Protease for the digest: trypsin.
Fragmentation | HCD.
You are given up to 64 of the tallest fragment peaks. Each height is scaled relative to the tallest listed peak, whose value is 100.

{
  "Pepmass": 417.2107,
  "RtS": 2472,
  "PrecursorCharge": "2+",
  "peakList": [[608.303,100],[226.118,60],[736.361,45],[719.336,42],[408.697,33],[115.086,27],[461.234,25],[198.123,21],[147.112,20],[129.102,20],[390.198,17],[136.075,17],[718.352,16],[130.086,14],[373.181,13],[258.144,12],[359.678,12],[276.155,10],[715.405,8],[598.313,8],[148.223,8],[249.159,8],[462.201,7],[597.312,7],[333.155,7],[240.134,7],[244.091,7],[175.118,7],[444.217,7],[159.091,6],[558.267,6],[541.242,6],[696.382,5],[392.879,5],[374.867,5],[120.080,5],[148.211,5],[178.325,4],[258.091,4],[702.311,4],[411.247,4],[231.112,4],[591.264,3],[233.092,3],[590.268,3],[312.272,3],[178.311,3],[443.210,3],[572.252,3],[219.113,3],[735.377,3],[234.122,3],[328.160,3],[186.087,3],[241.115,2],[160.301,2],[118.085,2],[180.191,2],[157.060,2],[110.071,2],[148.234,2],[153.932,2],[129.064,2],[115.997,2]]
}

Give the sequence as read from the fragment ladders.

The neutral mass calculated from the precursor m/z 417.2107 and charge 2+ is 832.407 Da.

y series, C-terminal residue first, counted from water plus a proton (19.018):
y1 147.112: +128.094 = K
y2 276.155: +129.043 = E
y3 390.198: +114.043 = N
y4 461.234: +71.036 = A
y5 608.303: +147.069 = F
y6 736.361: +128.058 = Q
What is left from the last y ion to MH+: 97.05 = P

For the b series, read from the N-terminus and start from a proton (1.007):
b2 226.118: +225.111 = a gap that may be P + Q (this step gives no order)
b3 373.181: +147.063 = F
b4 444.217: +71.036 = A
b5 558.267: +114.050 = N
Mass difference, last b ion to MH+ minus H2O: 257.14 = a gap that may be E + K, or R + T (this step gives no order)

Record: peptide PQFANEK, matched; mass 832.408 Da, calculated.

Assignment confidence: 99%
Marked peaks:
- y1 +K, 147.112
- y2 +E, 276.155
- y3 +N, 390.198
- y4 +A, 461.234
- y5 +F, 608.303
- y6 +Q, 736.361
- b2 +PQ, 226.118
- b3 +F, 373.181
- b4 +A, 444.217
- b5 +N, 558.267
- y1-H2O, 129.102
- y1-NH3, 130.086
- y2-H2O, 258.144
- y6-H2O, 718.352
- y6-NH3, 719.336
- y6-H2O++, 359.678
- b5-NH3, 541.242
- a2, 198.123
- precursor-NH3++, 408.697
- internal AN, 186.087
- internal FA, 219.113
- internal NE, 244.091
- internal FAN, 333.155
- internal FANE, 462.201
- F immonium, 120.080